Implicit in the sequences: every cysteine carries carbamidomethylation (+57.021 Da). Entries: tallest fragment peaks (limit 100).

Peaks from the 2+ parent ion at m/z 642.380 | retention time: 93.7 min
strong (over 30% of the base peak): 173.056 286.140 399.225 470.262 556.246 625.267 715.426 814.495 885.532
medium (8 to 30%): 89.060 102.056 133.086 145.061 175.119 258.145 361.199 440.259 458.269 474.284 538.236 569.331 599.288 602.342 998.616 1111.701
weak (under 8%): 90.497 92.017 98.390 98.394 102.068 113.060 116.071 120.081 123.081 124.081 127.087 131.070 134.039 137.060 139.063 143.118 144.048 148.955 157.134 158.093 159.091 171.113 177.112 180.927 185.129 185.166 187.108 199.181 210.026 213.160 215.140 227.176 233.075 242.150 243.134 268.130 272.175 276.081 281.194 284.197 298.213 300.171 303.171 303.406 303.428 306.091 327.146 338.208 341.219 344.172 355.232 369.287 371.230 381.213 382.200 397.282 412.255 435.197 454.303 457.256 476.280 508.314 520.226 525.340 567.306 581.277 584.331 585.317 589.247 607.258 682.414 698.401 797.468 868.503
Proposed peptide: [Carbamyl]-ELLAVLQLWR
Estimated probability: 90%
Mods: carbamylation on the N-terminus
Chemical formula: C60H98N16O15
Backbone bonds with an ion: 9 of 9
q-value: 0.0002
Observed mass: 1282.745 Da
Stretches of unproven order: none
Fragment annotation: imm(E) at 102.056 | internal AV-CO at 143.118 | a1 at 145.061 | internal LA-CO at 157.134 | y1-NH3 at 158.093 | imm(W) at 159.091 | internal AV at 171.113 | b1 at 173.056 | y1 at 175.119 | internal LA at 185.129 | internal VL-CO at 185.166 | internal LL-CO at 199.181 | internal VL at 213.160 | internal LL at 227.176 | internal LQ at 242.150 | a2 at 258.145 | b2-H2O at 268.130 | internal LW-CO at 272.175 | internal LAV at 284.197 | b2 at 286.140 | internal LLA at 298.213 | internal LW at 300.171 | internal VLQ at 341.219 | y2-NH3 at 344.172 | internal LQL at 355.232 | y2 at 361.199 | a3 at 371.230 | b3-H2O at 381.213 | internal LLAV at 397.282 | b3 at 399.225 | internal AVLQ at 412.255 | internal VLQL at 454.303 | y3-NH3 at 457.256 | b4 at 470.262 | y3 at 474.284 | b5 at 569.331 | y4-H2O at 584.331 | y4-NH3 at 585.317 | y4 at 602.342 | b6 at 682.414 | y5-NH3 at 698.401 | y5 at 715.426 | y6-NH3 at 797.468 | y6 at 814.495 | y7-NH3 at 868.503 | y7 at 885.532 | y8 at 998.616 | y9 at 1111.701

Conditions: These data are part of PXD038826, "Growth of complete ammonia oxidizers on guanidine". Derived from Candidatus Nitrospira inopinata. Enzyme: trypsin. Instrument: Q Exactive HF, HCD.